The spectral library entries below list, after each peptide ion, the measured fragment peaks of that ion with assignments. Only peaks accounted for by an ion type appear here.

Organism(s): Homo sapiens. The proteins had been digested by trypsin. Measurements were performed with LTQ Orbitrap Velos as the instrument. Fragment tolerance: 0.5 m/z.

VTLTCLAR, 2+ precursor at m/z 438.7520
429.82 = 1000 (precursor-H2O²⁺);
676.30 = 922 (y6);
201.03 = 296 (b2);
563.22 = 267 (y5);
677.28 = 219 (y6+i);
296.21 = 168 (b3-H2O);
462.22 = 144 (y4);
415.22 = 97 (b4);
173.04 = 91 (a2);
338.72 = 82 (y6²⁺);
777.35 = 66 (y7);
564.18 = 58 (y5+i);
359.23 = 44 (y3);
314.23 = 32 (b3);
397.30 = 31 (b4-H2O);
463.14 = 25 (y4+i);
246.10 = 22 (y2);
778.34 = 21 (y7+i);
631.31 = 20 (b6);
702.30 = 18 (b7);
500.18 = 16 (b5-H2O)
Conf.: 99%